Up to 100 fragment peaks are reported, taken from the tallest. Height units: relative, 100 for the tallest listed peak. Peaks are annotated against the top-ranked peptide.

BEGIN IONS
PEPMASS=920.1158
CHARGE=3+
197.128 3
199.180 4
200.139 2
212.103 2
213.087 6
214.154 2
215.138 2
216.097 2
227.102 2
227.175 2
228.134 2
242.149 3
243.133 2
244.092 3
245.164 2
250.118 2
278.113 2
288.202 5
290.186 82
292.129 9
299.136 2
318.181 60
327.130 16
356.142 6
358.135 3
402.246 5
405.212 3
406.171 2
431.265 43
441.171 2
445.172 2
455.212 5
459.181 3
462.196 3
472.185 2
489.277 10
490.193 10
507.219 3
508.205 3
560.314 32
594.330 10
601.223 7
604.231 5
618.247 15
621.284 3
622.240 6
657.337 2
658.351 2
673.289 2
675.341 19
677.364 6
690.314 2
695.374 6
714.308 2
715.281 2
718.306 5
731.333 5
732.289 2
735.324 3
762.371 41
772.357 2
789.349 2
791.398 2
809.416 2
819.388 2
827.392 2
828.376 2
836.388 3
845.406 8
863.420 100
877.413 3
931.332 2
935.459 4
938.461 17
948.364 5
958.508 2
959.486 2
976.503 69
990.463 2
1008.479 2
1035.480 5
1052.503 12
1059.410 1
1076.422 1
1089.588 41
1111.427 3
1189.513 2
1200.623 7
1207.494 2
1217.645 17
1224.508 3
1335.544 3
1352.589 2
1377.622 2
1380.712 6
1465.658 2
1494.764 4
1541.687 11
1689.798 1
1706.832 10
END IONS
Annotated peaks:
m/z 288.202: y2
m/z 402.246: y3
m/z 489.277: y4
m/z 560.314: y5
m/z 675.341: y6
m/z 762.371: y7
m/z 863.420: y8
m/z 976.503: y9
m/z 1089.588: y10
m/z 1217.645: y11
m/z 1380.712: y12
m/z 1494.764: y13
m/z 1706.832: y15
m/z 318.181: b2
m/z 431.265: b3
m/z 594.330: b4
m/z 695.374: b5
m/z 809.416: b6
m/z 938.461: b7
m/z 1052.503: b8
m/z 1541.687: b12
m/z 657.337: y6-H2O
m/z 845.406: y8-H2O
m/z 959.486: y9-NH3
m/z 1200.623: y11-NH3
m/z 1689.798: y15-NH3
m/z 677.364: b5-H2O
m/z 1035.480: b8-NH3
m/z 290.186: a2
m/z 197.128: IT-H2O internal
m/z 199.180: LL-CO internal
m/z 200.139: NI-CO internal
m/z 212.103: NP internal
m/z 213.087: PD internal
m/z 214.154: QL-CO internal
m/z 215.138: IT internal
m/z 216.097: TN internal
m/z 227.175: LL internal
m/z 228.134: NI internal
m/z 242.149: QL internal
m/z 244.092: NE internal
m/z 250.118: NY-CO internal
m/z 278.113: NY internal
m/z 292.129: YQ internal
m/z 327.130: NPD internal
m/z 358.135: NEN internal
m/z 405.212: YQL internal
m/z 406.171: NYQ internal
m/z 441.171: NPDN internal
m/z 459.181: TNEN internal
m/z 490.193: PDNY internal
m/z 508.205: YTNE internal
m/z 618.247: PDNYQ internal
m/z 731.333: PDNYQL internal
ID: [+57.0215]-FLLYTNENPDNYQLITSDASNIR
Confidence in the match: medium, 75%

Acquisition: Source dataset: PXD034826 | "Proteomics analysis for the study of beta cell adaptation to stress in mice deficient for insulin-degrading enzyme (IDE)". The sample material stems from Mus musculus. Sample conditions: strain: NOD; material: pancreatic islets. Digestion protease: trypsin. Instrument used: timsTOF. The software merged each recognised isotope cluster into one peak at charge 1.